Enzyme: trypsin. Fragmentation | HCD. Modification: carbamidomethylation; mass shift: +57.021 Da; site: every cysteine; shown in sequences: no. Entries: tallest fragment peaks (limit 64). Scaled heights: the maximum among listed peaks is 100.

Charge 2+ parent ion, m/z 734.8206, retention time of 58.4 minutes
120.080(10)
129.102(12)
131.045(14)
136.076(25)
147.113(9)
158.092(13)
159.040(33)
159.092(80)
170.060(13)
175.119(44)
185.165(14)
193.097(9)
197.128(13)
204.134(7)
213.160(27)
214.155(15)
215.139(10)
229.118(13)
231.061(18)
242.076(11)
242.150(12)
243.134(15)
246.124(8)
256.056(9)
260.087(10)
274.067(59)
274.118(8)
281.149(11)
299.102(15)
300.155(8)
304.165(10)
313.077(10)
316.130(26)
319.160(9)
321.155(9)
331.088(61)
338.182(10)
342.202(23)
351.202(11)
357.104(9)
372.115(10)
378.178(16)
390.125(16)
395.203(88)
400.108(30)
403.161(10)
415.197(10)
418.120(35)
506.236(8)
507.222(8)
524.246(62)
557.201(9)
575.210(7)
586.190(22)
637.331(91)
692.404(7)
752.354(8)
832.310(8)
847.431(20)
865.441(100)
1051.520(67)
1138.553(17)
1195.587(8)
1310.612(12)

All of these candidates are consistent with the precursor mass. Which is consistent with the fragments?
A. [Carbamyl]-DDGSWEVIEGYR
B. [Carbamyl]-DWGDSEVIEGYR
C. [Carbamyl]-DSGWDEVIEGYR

A; [Carbamyl]-DDGSWEVIEGYR.

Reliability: 99%
Peaks accounted for: 131.05 is a1; 136.08 is Imm-Y; 158.09 is y1-NH3; 159.04 is b1; 159.09 is Imm-W; 175.12 is y1; 185.17 is int(VI-CO); 213.16 is int(VI); 215.14 is int(IE-CO); 229.12 is int(EV); 242.08 is int(DGS-H2O); 243.13 is int(IE); 246.12 is int(SW-CO); 256.06 is b2-H2O; 260.09 is int(DGS); 274.07 is b2; 274.12 is int(SW); 300.16 is int(IEG); 313.08 is b3-H2O; 316.13 is int(WE); 321.16 is y2-NH3; 331.09 is b3; 338.18 is y2; 342.20 is int(EVI); 378.18 is y3-NH3; 390.13 is a4; 395.20 is y3; 400.11 is b4-H2O; 403.16 is int(SWE); 415.20 is int(WEV); 418.12 is b4; 506.24 is y4-H2O; 507.22 is y4-NH3; 524.25 is y4; 586.19 is b5-H2O; 637.33 is y5; 832.31 is b7; 847.43 is y7-H2O; 865.44 is y7; 1051.52 is y8; 1138.55 is y9; 1310.61 is y11